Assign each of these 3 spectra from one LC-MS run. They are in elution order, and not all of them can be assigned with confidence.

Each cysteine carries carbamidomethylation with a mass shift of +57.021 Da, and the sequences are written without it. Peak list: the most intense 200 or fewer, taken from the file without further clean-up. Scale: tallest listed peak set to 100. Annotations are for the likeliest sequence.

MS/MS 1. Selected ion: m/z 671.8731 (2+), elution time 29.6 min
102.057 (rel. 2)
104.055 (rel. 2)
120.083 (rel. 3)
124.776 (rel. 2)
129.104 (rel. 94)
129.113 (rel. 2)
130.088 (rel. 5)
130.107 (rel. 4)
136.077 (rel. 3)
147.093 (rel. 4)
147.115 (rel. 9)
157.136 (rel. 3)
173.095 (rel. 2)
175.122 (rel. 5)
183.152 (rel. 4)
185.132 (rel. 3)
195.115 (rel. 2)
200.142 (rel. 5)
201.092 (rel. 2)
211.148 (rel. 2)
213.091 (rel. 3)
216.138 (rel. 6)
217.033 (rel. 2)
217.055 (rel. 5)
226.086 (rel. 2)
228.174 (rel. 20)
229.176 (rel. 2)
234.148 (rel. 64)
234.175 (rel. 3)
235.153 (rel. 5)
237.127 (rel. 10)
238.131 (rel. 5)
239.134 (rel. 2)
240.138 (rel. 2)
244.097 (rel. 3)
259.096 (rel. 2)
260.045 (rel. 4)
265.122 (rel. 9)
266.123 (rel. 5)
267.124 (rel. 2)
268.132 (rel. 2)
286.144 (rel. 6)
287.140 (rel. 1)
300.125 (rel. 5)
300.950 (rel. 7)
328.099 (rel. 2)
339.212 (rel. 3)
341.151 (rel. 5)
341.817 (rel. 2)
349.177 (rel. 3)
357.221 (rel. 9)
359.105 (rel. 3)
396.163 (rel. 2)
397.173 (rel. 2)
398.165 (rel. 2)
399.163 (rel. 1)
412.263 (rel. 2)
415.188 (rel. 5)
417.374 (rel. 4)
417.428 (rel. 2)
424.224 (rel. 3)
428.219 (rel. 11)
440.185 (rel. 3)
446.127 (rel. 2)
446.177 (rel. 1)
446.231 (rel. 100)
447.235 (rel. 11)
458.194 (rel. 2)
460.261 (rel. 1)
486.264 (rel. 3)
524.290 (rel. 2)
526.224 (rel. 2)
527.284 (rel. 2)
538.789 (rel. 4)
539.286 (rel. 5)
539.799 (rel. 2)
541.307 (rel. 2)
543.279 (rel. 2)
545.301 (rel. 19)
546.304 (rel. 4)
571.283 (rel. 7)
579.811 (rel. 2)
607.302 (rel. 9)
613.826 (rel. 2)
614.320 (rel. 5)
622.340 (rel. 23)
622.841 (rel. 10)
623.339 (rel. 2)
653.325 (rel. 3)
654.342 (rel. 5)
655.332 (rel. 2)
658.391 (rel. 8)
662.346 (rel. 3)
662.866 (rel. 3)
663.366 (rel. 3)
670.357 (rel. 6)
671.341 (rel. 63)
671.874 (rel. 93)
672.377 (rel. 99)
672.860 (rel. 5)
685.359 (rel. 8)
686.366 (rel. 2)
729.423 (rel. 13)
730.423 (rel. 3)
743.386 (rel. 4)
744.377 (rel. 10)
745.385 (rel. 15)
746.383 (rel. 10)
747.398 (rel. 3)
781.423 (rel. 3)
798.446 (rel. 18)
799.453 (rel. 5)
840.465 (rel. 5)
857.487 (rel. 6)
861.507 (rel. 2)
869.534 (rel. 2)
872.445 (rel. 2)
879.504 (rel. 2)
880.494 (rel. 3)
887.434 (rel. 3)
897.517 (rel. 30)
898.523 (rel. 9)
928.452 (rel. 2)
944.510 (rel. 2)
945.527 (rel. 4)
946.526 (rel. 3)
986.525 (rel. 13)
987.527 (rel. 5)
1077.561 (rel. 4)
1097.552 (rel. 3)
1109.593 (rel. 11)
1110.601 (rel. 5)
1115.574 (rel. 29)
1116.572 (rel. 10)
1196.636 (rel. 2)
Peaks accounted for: 147.115: y1+, 234.148: y2+, 349.177: y3+, 446.231: y4+, 545.301: y5+, 658.391: y6+, 729.423: y7+, 857.487: y8+, 986.525: y9+, 1115.574: y10+, 622.340: y11++, 228.174: b2+, 357.221: b3+, 486.264: b4+, 614.320: b5+, 685.359: b6+, 798.446: b7+, 897.517: b8+, 1109.593: b10+, 1196.636: b11+, 129.104: y1-H2O+, 130.088: y1-NH3+, 216.138: y2-H2O+, 428.219: y4-H2O+, 840.465: y8-NH3+, 1097.552: y10-H2O+, 613.826: y11-NH3++, 211.148: b2-NH3+, 339.212: b3-H2O+, 781.423: b7-NH3+, 879.504: b8-H2O+, 880.494: b8-NH3+, 662.866: prec-H2O++, 663.366: prec-NH3++, 671.874: prec++, 157.136: AI-CO internal, 185.132: AI internal, 213.091: PD internal, 259.096: EE internal, 300.125: PDS internal, 412.263: QAIV internal, 458.194: EEQA internal, 102.057: Imm-E, 130.107: y1-H2O+ iso1, 229.176: b2+ iso1, 235.153: y2+ iso1, 447.235: y4+ iso1, 546.304: y5+ iso1, 622.841: y11++ iso1, 623.339: y11++ iso2, 672.377: prec++ iso1, 686.366: b6+ iso1, 730.423: y7+ iso1, 799.453: b7+ iso1, 898.523: b8+ iso1, 987.527: y9+ iso1, 1110.601: b10+ iso1, 1116.572: y10+ iso1
Leading candidate: VKEEQAIVPDSK [firm]

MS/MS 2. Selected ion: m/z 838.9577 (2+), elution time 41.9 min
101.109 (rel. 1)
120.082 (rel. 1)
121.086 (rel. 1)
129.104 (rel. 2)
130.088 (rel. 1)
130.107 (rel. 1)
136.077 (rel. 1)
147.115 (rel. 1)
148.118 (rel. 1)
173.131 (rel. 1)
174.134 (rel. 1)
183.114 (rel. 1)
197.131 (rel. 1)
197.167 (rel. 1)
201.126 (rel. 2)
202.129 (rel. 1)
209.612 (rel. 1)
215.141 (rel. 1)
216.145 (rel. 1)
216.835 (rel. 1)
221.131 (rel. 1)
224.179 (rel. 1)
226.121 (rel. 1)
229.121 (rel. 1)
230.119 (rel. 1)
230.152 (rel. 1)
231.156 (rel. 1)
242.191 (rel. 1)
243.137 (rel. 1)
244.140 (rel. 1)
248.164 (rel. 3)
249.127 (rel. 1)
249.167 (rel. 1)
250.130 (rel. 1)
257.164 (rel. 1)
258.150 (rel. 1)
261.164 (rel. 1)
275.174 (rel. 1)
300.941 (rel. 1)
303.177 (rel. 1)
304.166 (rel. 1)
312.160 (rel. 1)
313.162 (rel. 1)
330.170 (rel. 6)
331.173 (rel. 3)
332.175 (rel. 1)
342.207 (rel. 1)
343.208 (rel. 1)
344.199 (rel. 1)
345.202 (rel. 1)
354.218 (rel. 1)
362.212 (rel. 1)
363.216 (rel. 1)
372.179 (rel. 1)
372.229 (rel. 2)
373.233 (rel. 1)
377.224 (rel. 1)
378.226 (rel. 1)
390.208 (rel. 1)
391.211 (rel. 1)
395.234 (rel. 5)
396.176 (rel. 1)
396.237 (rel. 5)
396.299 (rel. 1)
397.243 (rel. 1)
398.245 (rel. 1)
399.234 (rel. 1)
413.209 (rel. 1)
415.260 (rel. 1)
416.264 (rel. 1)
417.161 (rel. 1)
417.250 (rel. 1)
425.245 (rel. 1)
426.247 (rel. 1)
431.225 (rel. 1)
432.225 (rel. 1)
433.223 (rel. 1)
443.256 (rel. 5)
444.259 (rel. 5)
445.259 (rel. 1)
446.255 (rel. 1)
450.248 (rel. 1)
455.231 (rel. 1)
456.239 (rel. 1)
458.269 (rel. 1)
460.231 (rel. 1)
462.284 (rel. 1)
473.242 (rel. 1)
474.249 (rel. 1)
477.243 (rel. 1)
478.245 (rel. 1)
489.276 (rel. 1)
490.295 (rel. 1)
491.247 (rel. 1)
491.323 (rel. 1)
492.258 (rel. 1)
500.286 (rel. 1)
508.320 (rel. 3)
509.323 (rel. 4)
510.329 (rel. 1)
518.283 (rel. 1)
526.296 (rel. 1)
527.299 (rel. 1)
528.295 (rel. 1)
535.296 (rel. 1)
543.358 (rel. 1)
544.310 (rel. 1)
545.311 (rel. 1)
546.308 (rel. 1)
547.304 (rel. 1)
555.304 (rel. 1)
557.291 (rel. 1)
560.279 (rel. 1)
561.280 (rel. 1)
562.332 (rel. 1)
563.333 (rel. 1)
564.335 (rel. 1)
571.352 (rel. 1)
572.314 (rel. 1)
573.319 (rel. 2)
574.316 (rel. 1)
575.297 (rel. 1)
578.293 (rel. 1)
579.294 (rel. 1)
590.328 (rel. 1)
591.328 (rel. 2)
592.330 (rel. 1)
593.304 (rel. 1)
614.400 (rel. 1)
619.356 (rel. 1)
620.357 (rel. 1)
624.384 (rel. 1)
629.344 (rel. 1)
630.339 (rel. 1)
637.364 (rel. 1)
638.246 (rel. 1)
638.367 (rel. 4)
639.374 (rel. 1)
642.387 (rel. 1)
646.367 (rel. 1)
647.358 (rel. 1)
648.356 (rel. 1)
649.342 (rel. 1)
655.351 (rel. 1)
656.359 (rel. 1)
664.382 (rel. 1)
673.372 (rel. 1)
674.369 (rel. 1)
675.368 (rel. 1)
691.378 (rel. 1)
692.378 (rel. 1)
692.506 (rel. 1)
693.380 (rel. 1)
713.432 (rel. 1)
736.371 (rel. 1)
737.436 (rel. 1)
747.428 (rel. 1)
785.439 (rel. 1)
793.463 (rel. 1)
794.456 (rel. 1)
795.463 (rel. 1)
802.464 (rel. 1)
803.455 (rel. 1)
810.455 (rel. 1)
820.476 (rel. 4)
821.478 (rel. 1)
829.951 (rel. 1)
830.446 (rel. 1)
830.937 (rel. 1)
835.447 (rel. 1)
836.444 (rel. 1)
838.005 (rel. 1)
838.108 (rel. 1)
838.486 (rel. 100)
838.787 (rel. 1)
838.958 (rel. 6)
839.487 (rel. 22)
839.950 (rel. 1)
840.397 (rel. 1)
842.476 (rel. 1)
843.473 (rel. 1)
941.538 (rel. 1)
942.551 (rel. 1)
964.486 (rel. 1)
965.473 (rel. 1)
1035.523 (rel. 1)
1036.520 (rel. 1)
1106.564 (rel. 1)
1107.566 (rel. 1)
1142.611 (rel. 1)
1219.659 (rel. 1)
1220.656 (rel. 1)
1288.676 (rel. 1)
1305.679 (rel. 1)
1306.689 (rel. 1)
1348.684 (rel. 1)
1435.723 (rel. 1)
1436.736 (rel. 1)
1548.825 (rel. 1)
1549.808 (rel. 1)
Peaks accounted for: no ion series assigned
Leading candidate: no confident match

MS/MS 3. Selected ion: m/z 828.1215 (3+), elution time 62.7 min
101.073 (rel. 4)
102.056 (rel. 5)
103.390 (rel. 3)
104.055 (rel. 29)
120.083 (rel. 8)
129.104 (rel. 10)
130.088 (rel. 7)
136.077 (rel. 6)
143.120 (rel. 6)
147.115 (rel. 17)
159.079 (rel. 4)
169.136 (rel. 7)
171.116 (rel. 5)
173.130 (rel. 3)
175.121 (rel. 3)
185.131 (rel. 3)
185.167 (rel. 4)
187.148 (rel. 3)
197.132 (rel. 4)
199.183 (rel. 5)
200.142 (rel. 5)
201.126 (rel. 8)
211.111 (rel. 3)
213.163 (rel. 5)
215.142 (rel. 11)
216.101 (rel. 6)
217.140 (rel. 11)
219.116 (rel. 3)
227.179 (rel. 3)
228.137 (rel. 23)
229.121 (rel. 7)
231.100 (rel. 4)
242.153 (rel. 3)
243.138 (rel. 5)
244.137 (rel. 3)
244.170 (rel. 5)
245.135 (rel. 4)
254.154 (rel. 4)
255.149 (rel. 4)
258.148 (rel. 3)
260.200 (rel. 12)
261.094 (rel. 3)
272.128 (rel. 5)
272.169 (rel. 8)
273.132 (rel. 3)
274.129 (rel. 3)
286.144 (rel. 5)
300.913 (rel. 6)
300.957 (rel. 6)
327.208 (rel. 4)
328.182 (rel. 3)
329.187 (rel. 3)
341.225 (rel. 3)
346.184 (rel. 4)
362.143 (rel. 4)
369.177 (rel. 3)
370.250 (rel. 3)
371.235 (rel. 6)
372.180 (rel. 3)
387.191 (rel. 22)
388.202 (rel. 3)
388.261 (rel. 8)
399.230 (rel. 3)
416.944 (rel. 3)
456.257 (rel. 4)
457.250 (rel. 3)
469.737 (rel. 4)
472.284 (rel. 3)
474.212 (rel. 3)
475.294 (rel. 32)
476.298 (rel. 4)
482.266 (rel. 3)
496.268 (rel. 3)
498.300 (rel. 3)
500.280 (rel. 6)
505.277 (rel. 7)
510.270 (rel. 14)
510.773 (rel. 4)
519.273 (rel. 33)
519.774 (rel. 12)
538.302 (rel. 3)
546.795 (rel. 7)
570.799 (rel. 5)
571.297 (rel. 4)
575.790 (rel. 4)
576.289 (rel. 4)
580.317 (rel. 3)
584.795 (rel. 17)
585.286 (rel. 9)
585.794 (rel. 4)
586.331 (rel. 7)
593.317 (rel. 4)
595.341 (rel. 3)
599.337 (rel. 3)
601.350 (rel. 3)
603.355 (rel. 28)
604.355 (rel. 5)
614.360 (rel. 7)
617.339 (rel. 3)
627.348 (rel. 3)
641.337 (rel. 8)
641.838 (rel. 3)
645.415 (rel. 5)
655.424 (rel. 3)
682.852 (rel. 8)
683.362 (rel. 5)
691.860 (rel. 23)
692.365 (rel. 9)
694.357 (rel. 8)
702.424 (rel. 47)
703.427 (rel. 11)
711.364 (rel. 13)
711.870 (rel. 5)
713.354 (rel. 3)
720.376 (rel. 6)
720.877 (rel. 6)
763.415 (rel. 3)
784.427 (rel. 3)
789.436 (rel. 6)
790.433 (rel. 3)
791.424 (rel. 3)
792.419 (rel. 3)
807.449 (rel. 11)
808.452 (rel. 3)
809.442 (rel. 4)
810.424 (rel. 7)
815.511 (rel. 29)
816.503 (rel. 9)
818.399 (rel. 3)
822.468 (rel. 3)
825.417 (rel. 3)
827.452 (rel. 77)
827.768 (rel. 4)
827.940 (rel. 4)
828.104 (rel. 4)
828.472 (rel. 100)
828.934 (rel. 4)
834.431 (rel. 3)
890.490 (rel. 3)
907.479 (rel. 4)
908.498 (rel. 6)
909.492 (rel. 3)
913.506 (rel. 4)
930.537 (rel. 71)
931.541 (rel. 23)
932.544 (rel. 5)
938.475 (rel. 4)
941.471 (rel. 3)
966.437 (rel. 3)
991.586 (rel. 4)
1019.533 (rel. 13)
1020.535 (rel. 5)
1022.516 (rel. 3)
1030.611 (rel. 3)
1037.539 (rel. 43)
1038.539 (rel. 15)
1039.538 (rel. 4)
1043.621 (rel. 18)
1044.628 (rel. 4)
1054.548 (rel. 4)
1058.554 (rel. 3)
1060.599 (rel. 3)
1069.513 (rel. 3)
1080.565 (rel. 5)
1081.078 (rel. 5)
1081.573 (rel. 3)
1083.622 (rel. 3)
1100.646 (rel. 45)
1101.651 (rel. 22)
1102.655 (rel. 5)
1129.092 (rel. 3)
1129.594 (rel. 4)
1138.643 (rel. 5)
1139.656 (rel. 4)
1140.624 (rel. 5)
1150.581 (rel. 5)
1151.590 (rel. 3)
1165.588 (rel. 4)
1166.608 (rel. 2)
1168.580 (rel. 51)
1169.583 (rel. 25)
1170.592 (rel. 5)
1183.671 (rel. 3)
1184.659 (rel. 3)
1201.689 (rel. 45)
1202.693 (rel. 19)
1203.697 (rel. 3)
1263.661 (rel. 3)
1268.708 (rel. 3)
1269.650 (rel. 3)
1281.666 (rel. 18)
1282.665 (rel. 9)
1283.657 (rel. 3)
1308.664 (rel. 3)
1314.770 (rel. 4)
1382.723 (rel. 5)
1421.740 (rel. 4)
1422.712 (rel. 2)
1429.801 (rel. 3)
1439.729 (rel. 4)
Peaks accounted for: 147.115: y1+, 260.200: y2+, 388.261: y3+, 475.294: y4+, 603.355: y5+, 702.424: y6+, 815.511: y7+, 930.537: y8+, 1043.621: y9+, 1100.646: y10+, 1201.689: y11+, 601.350: y11++, 1314.770: y12+, 228.137: b2+, 327.208: b3+, 456.257: b4+, 593.317: b5+, 694.357: b6+, 807.449: b7+, 908.498: b8+, 1037.539: b9+, 519.273: b9++, 1168.580: b10+, 584.795: b10++, 1281.666: b11+, 641.337: b11++, 1382.723: b12+, 691.860: b12++, 1439.729: b13+, 720.376: b13++, 834.431: b15++, 129.104: y1-H2O+, 130.088: y1-NH3+, 370.250: y3-H2O+, 371.235: y3-NH3+, 586.331: y5-NH3+, 913.506: y8-NH3+, 1083.622: y10-NH3+, 1183.671: y11-H2O+, 1184.659: y11-NH3+, 211.111: b2-NH3+, 576.289: b5-NH3+, 789.436: b7-H2O+, 890.490: b8-H2O+, 1019.533: b9-H2O+, 510.270: b9-H2O++, 1150.581: b10-H2O+, 575.790: b10-H2O++, 1263.661: b11-H2O+, 682.852: b12-H2O++, 1421.740: b13-H2O+, 1422.712: b13-NH3+, 711.364: b13-H2O++, 825.417: b15-H2O++, 200.142: a2+, 143.120: GI-CO internal, 159.079: TG internal, 171.116: GI internal, 185.167: IV-CO internal, 187.148: TI-CO internal, 197.132: TI-H2O internal, 201.126: VE-CO internal, 213.163: IV internal, 215.142: TI internal, 216.101: QS internal, 217.140: MI-CO internal, 229.121: VE internal, 231.100: TE internal, 242.153: QI internal, 245.135: MI internal, 261.094: EM internal, 286.144: GID internal, 329.187: SQI internal, 341.225: IVQ internal, 346.184: MIT internal, 362.143: TEM internal, 387.191: TGID internal, 399.230: GIDI internal, 457.250: QSQI internal, 101.073: Imm-Q, 102.056: Imm-E, 104.055: Imm-M, 476.298: y4+ iso1, 510.773: b9-H2O++ iso1, 519.774: b9++ iso1, 604.355: y5+ iso1, 641.838: b11++ iso1, 692.365: b12++ iso1, 703.427: y6+ iso1, 711.870: b13-H2O++ iso1, 720.877: b13++ iso1, 790.433: b7-H2O+ iso1, 808.452: b7+ iso1, 931.541: y8+ iso1, 932.544: y8+ iso2, 1020.535: b9-H2O+ iso1, 1038.539: b9+ iso1, 1039.538: b9+ iso2, 1044.628: y9+ iso1, 1101.651: y10+ iso1, 1102.655: y10+ iso2, 1151.590: b10-H2O+ iso1, 1169.583: b10+ iso1, 1170.592: b10+ iso2, 1202.693: y11+ iso1, 1203.697: y11+ iso2, 1282.665: b11+ iso1, 1283.657: b11+ iso2
Leading candidate: VQVEHTITEMITGIDIVQSQIK [firm]

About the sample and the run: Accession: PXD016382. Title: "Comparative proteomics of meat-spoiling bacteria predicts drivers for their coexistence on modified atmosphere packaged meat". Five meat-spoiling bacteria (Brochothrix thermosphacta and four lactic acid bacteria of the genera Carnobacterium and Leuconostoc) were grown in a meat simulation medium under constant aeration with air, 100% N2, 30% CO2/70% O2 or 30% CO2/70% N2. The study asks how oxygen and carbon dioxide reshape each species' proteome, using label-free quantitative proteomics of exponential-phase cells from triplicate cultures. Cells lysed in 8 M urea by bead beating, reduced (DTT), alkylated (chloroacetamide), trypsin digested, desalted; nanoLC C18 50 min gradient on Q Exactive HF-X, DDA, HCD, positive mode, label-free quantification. Experimental condition: material: bacterial cells; medium: meat simulation medium; time: exponential growth phase. Enzymatic digestion was performed using trypsin. Setup: Q Exactive HF-X, HCD.